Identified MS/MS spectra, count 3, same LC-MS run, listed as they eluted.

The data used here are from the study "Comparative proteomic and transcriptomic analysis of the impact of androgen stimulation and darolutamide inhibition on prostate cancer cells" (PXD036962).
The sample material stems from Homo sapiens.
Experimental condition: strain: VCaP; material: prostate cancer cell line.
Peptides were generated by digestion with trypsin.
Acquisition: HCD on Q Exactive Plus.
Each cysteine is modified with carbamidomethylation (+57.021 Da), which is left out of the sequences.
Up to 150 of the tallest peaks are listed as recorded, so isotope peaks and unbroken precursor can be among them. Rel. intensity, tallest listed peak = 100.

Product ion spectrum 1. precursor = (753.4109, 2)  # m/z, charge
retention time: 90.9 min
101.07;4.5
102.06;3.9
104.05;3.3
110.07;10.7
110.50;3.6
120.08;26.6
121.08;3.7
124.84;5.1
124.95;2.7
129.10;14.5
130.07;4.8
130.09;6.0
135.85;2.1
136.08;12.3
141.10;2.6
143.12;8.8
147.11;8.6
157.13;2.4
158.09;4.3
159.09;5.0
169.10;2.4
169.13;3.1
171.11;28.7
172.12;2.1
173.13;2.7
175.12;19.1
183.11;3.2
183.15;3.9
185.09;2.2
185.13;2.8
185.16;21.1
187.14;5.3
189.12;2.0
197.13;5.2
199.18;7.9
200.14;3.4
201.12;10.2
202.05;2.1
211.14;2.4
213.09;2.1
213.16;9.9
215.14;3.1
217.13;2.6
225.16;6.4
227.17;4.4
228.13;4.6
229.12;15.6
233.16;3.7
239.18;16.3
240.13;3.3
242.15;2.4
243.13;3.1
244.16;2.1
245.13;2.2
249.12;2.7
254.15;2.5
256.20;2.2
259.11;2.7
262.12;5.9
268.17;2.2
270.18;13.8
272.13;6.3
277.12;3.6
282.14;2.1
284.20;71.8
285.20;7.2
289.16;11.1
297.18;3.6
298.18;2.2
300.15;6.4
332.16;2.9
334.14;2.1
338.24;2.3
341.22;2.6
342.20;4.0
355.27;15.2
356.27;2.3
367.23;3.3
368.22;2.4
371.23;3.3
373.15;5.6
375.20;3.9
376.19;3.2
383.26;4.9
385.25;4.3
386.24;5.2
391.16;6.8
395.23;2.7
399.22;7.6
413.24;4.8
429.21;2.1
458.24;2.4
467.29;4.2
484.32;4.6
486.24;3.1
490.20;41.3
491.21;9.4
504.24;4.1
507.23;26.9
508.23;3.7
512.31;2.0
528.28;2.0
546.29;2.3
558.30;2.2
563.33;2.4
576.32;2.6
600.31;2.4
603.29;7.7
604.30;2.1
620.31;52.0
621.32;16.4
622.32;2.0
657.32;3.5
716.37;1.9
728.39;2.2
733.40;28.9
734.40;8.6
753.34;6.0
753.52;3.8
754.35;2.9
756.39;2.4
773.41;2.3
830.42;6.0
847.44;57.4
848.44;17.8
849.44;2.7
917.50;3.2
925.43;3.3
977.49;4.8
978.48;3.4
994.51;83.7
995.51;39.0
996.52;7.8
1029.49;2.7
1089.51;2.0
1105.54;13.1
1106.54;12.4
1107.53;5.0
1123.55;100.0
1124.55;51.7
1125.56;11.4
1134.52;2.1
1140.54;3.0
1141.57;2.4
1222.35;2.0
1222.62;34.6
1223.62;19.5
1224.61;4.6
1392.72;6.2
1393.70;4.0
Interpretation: LGLVEFNILW[+31.9898]NR (prob. 90%)
Elemental formula: C70H108N18O19
Backbone bonds with an ion: 11 of 11
Protein: Calpain-1 catalytic subunit (CAPN1, P07384)
Fragment matches:
ion	m/z
y8	1123.55
y7	994.51
b3	284.20
y6	847.44
y4	620.31
y8 iso1	1124.55
y3-NH3	490.20
y7 iso1	995.51
y9	1222.62
y5	733.40
b2	171.11
y3	507.23
immonium F	120.08
int. LV-CO	185.16
y9 iso1	1223.62
y1	175.12
y6 iso1	848.44
y4 iso1	621.32
int. VE	229.12
a4	355.27
int. GLV	270.18
y8-H2O	1105.54
y8-H2O iso1	1106.54
y8 iso2	1125.56
y2	289.16
int. VE-CO	201.12
int. LV	213.16
y3-NH3 iso1	491.21
a2	143.12
y5 iso1	734.40
int. IL-CO	199.18
y7 iso2	996.52
y4-NH3	603.29
int. GLVE	399.22
b3 iso1	285.20
int. EFN	391.16
y2-NH3	272.13
y11	1392.72
y6-NH3	830.42
int. FN	262.12
int. EFN-H2O	373.15
immonium W	159.09
b4	383.26
y7-NH3	977.49
int. NI	228.13
int. IL	227.17
y1-NH3	158.09
int. EFNI	504.24
int. LVE	342.20
int. FNI	375.20
immonium E	102.06
y3 iso1	508.23
immonium F iso1	121.08
int. EF	277.12
int. NI-CO	200.14
int. VEF	376.19
int. LW[+31.9898]	332.16
int. EF-CO	249.12
int. EF-H2O	259.11
int. NIL	341.22
b7-NH3	756.39
b7	773.41
a4 iso1	356.27
a3	256.20
b2 iso1	172.12
y4 iso2	622.32
b5	512.31
y5-NH3	716.37

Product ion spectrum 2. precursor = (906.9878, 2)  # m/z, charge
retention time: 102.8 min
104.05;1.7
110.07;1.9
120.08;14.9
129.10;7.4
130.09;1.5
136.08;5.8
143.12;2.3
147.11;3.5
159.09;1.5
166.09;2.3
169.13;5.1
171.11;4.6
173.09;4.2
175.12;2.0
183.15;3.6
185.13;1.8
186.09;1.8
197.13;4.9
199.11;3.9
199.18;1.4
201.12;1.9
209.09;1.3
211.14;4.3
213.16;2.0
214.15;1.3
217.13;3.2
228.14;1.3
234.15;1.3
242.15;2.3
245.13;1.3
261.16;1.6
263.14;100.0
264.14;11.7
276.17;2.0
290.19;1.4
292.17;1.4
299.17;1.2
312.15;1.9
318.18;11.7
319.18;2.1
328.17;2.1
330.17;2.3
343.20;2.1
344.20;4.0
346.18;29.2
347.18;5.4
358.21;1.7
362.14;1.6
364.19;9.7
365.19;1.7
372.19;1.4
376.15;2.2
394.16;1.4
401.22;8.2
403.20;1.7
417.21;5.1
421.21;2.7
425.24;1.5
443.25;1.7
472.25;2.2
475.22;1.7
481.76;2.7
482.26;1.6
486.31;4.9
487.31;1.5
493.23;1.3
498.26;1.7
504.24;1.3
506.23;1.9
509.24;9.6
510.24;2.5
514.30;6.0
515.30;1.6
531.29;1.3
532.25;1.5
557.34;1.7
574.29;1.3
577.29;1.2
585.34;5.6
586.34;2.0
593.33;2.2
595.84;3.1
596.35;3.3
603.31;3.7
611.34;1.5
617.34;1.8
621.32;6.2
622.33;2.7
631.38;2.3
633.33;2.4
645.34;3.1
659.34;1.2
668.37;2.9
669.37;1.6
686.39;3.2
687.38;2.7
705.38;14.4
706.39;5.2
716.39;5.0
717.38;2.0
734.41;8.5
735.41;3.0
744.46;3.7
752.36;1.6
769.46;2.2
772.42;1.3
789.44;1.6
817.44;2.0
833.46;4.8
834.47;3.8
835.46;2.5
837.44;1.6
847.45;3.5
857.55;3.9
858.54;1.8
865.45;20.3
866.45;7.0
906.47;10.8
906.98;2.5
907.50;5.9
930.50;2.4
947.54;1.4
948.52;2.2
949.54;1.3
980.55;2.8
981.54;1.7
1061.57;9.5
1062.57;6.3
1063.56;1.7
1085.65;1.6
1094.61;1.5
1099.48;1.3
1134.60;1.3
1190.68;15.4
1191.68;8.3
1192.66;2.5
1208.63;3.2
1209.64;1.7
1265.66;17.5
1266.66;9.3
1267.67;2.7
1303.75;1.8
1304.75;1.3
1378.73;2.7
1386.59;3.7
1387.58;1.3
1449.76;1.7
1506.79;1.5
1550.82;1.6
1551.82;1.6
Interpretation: KYETVIMPVFGIATPF (prob. 99%)
Elemental formula: C88H133N17O22S
Backbone bonds with an ion: 13 of 15
Protein: FACT complex subunit SPT16 (SUPT16H, Q9Y5B9)
Fragment matches:
ion	m/z
y2	263.14
y3-H2O	346.18
b7	865.45
b11	1265.66
immonium F	120.08
int. FGI	318.18
y2 iso1	264.14
y3	364.19
b9	1061.57
b11 iso1	1266.66
b6	734.41
int. PVFG	401.22
b7 iso1	866.45
b9 iso1	1062.57
b5	621.32
int. PVFGI	514.30
immonium Y	136.08
int. PVFGIA	585.34
y3-H2O iso1	347.18
y4-H2O	417.21
int. PV-CO	169.13
b6-H2O	716.39
int. PV	197.13
int. GI	171.11
int. AT	173.09
int. PVF	344.20
int. TP	199.11
b5-H2O	603.31
b7-H2O	847.45
b10	1208.63
b6 iso1	735.41
b8^2	481.76
b11 iso2	1267.67
b12	1378.73
b3	421.21
b5 iso1	622.33
p^2	906.98
y9-H2O	930.50
b11^2	633.33
int. GI-CO	143.12
int. ETV	330.17
int. GIA	242.15
y1	166.09
int. YET-H2O	376.15
y9	948.52
a5	593.33
int. MPV	328.17
int. GIAT	343.20
int. FGI iso1	319.18
int. PVFGIA iso1	586.34
b6-NH3	717.38
int. VI	213.16
int. TV	201.12
int. ETV-H2O	312.15
int. IA	185.13
b3-H2O	403.20
b10 iso1	1209.64
y3 iso1	365.19
immonium M	104.05
int. ETVI	443.25
b14 iso1	1551.82
b14	1550.82
b8^2 iso1	482.26
int. YET	394.16
b2	292.17
b9^2	531.29
y2-H2O	245.13
int. YETV	493.23
b4-H2O	504.24

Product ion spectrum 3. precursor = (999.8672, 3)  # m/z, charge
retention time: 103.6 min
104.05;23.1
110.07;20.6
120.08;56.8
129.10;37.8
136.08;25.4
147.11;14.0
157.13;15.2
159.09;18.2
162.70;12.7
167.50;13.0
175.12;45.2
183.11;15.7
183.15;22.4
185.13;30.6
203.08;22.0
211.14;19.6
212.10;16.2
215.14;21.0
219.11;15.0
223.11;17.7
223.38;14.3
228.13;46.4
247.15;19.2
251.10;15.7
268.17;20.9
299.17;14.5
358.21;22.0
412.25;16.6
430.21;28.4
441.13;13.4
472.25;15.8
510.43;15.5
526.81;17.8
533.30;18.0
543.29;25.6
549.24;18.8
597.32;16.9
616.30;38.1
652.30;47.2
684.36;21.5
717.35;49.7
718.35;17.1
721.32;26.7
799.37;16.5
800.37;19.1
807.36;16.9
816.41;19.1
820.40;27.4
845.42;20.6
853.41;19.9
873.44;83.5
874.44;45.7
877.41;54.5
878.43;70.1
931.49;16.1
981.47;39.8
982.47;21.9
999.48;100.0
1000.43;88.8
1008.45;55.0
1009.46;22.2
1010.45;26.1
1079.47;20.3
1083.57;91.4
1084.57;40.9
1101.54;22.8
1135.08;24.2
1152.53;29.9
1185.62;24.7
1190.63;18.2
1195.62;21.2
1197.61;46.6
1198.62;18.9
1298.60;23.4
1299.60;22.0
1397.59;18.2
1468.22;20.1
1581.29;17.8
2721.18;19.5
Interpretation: MALNLWPVPHGLEDLLNPIGVTGSNPNK as its M+1 isotope (prob. 90%)
Elemental formula: C135H214N36O39S
Backbone bonds with an ion: 12 of 27
Protein: Phosphatidylinositol 4,5-bisphosphate 3-kinase catalytic subunit alpha isoform (PIK3CA, P42336)
Fragment matches:
ion	m/z
y11	1083.57
y9	873.44
y7	717.35
y12	1197.61
y9 iso1	874.44
y11 iso1	1084.57
y6	616.30
y1-H2O	129.10
b4	430.21
b5	543.29
immonium M	104.05
y3	358.21
b2	203.08
int. PIG	268.17
immonium H	110.07
y8	816.41
immonium W	159.09
y7 iso1	718.35
int. ALNL	412.25
y4	472.25
int. ALN	299.17
y1	147.11